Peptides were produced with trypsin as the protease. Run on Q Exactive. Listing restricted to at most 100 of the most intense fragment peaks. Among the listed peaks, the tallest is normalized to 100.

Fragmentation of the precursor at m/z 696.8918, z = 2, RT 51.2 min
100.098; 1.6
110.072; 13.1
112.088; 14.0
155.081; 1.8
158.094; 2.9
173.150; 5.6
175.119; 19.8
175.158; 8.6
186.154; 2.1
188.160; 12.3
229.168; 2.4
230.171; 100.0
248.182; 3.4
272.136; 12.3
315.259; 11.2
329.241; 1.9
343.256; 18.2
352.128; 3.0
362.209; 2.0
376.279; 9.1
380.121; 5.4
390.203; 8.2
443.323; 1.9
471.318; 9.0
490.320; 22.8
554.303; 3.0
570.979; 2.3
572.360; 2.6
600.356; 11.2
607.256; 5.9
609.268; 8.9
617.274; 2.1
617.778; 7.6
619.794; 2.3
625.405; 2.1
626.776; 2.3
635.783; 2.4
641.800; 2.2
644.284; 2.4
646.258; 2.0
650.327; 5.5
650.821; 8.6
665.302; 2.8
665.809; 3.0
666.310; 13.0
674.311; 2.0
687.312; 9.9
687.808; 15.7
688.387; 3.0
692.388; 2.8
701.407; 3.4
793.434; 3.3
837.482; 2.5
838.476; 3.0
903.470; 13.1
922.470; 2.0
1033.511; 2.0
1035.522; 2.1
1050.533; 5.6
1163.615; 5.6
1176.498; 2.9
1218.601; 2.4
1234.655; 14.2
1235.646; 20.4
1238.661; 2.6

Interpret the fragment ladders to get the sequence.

The precursor has m/z 696.8918 and charge 2+, which gives a neutral mass of 1391.769 Da.

y-ion ladder, read starting at the C-terminus, from H2O plus a proton (19.018):
y1 376.279: +357.261 = K(+229.16)
y2 490.320: +114.041 = N
y4 692.388: +202.068 = a gap (could be A + M, or D + S, in either order)
y5 793.434: +101.046 = T
y6 922.470: +129.036 = E
y7 1050.533: +128.063 = Q
Subtracting the last y ion from MH+: 342.24 = L/I with the terminal +229.16

b ions in order from the N-terminus, measured from a proton (1.007):
b1 343.256: +342.249 = L/I with the terminal +229.16
b2 471.318: +128.062 = Q
b3 600.356: +129.038 = E
b4 701.407: +101.051 = T
b6 903.470: +202.063 = a gap (could be A + M, or D + S, in either order)
The whole peptide (MH+ - H2O) lies 471.30 above the last b ion, matching a gap (could be K(+229.16) + N, in either order)

So far the sequence reads (+229.16)-LQET<gap 202.063>NK(+229.16), with masses in place of the unread parts. I and L are not distinguished.

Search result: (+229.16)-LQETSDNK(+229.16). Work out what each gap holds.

202.063: SD, 202.059 by calculation
The whole peptide comes to 1391.766 Da, against 1391.769 measured.

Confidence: firm
Explained peaks:
ion	m/z
whole tag	230.171
a1	315.259
b1	343.256
y1	376.279
a2	443.323
b2	471.318
y2	490.320
a3	572.360
b3	600.356
p-NH3++	688.387
y4	692.388
b4	701.407
y5	793.434
b6	903.470
y6	922.470
y7-NH3	1033.511
y7	1050.533